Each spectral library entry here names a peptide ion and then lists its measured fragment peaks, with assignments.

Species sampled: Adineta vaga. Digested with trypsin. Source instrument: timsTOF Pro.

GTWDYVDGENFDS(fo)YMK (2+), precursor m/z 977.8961
278.154 8 y(2)
302.114 26 WD internal
327.145 19 b(3)-18
403.162 16 TWD internal
416.160 6
420.158 6
437.174 6
441.215 13 y(3)
442.172 5 b(4)-18
460.184 77 b(4)
465.174 16 WDY internal
492.180 6
514.225 8
518.227 11
532.225 6
536.239 13
541.241 6
545.317 6
556.246 25 y(4)
559.246 10
564.248 10 WDYV internal
565.244 9
577.238 8
578.222 14
583.251 6
595.251 39 a(5)
605.235 36 b(5)-18
623.248 99 b(5)
649.295 6
651.316 6
659.279 7
662.237 6
671.269 33 y(5)
676.309 7
677.302 15
678.292 5
679.269 9
694.322 30 a(6)
704.302 49 b(6)-18
722.315 75 b(6)
748.305 6 y(12)^2
748.801 6 y(12)^2 isotope
749.306 8 y(12)^2 2nd isotope
818.338 24 y(6)
821.334 7
837.342 36 b(7)
894.361 6 b(8)
898.860 22 y(14)^2
899.363 32 y(14)^2 isotope
932.384 37 y(7)
960.375 6
968.888 14 precursor-18^2
968.956 7
969.389 37 precursor-17^2
979.971 10
980.459 15
981.011 6
1023.405 14 b(9)
1061.431 13 y(8)
1118.445 62 y(9)
1233.470 100 y(10)
1332.538 36 y(11)
1495.604 11 y(12)
1611.643 8
Certainty: strong

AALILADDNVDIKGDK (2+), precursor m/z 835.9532
227.178 6 LI internal
256.168 56 b(3)
257.165 8
284.103 5
319.165 12 y(3)
327.206 5
341.255 47 a(4)
369.250 94 b(4)
411.296 6 ALIL internal
412.292 6
429.246 8 y(4)-18
437.309 7
440.287 21
444.170 6 DDNV internal
447.258 41 y(4)
454.341 8 a(5)
482.338 49 b(5)
483.326 4
508.350 8
511.253 4
515.215 9
526.324 6
529.271 4
553.372 17 b(6)
560.340 44 y(5)
570.243 5
577.195 4
595.284 9 y(11)^2
613.209 6
628.295 6
630.240 7
651.833 43 y(12)^2
668.389 8 b(7)
669.405 4
671.333 7
675.372 40 y(6)
708.290 4
708.372 32 y(13)^2
708.879 46 y(13)^2 isotope
726.296 7
741.379 8
743.319 15
755.924 5
764.923 12 y(14)^2
765.420 29 b(8)-18
774.440 11 y(7)
800.433 9 y(15)^2
805.924 6
826.941 10 precursor-18^2
856.406 9
888.479 13 y(8)
996.537 13 b(10)
1003.505 32 y(9)
1038.565 5
1043.456 7
1118.532 83 y(10)
1120.523 6
1171.557 13 y(11)-18
1189.570 100 y(11)
1285.641 9 y(12)-17
1302.656 60 y(12)
1398.732 6 y(13)-17
1416.727 8
1416.755 6
Certainty: very strong

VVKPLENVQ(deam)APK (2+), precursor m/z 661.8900
229.176 2
244.166 7 y(2)
258.109 2
259.094 2
315.201 6 y(3)
327.233 2 b(3)
339.242 2
343.163 3 ENV internal
352.169 2
411.226 4
414.204 3
440.292 2
444.247 2 y(4)
454.233 5 PLEN internal
498.773 8 y(9)^2
499.276 15
505.795 2
520.245 2
525.307 5
529.271 2
553.301 8 PLENV internal
553.818 5 y(10)-18^2
554.315 14 y(10)-17^2
556.300 2
562.820 45 y(10)^2
596.350 2
610.364 2
612.856 2
613.357 2
625.365 2
636.340 2
644.312 2
653.401 2
657.352 10 y(6)
658.371 5
664.329 5
665.311 4
665.361 2
666.417 4 b(6)
681.399 2
682.342 10 PLENVQ(deam) internal
735.371 2
736.351 5
753.379 18
780.462 2 b(7)
786.398 11 y(7)
808.470 2
822.383 2
823.379 2
826.444 2
836.398 2
850.412 2
868.426 2
881.477 14 y(8)-18
899.482 11 y(8)
979.532 2
996.490 3
996.536 100 y(9)
1023.497 2
1062.598 3 b(10)-17
1079.614 2 b(10)
1080.611 7
1124.594 2
1124.636 13 y(10)
Certainty: very strong